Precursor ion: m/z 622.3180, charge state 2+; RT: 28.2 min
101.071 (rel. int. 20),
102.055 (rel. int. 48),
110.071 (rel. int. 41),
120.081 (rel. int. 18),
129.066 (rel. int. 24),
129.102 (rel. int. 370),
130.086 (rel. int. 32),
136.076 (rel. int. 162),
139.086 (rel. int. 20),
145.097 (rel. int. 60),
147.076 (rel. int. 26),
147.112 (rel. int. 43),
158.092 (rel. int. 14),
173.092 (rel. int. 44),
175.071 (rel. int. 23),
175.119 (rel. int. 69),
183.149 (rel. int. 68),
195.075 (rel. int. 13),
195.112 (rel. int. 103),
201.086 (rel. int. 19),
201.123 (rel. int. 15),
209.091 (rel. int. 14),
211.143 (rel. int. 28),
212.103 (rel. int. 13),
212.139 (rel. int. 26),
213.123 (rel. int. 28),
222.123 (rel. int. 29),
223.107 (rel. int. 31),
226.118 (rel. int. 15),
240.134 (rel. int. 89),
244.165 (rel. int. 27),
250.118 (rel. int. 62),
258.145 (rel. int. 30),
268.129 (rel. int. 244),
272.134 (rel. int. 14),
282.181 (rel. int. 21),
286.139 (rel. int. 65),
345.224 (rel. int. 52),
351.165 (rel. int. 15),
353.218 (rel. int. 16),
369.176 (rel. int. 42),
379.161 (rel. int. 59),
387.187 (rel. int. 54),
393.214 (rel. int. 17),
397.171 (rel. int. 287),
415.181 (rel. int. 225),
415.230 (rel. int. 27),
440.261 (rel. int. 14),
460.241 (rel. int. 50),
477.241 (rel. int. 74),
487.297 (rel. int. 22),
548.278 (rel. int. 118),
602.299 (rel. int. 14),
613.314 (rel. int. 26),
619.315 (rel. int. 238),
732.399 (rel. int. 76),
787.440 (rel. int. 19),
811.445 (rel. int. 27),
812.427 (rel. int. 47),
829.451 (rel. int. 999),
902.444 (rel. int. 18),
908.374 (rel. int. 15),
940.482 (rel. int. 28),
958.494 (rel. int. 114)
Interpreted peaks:
829.451,y8
397.171,b3-H2O
268.129,b2-H2O
619.315,y6
415.181,b3
548.278,y5
958.494,y9
732.399,y7
477.241,y4
175.119,y1
183.149,internal PI-CO
286.139,b2
387.187,a3
102.055,imm(E)
812.427,y8-NH3
258.145,a2
940.482,y9-H2O
211.143,internal PI
811.445,y8-H2O
415.230,y8^2
613.314,precursor-H2O^2
282.181,internal PIA
353.218,internal PIAA
272.134,y2-NH3
158.092,y1-NH3
First choice: [+27.9949]-EKEPIAASTNR
Confidence: 75%
Alternative assignments: EK[+27.9949]EPIAASTNR, probability 15%
Protein: Spectrin alpha chain, non-erythrocytic 1 (SPTAN1, Q13813); Position in protein: 802-812; Precursor neutral mass: 1242.621 Da

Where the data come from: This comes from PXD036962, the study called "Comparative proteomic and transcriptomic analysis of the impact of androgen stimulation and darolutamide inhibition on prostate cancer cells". The biological source of the sample is Homo sapiens. enzyme=trypsin. The mass spectrometer used was Q Exactive Plus, with HCD as the fragmentation method.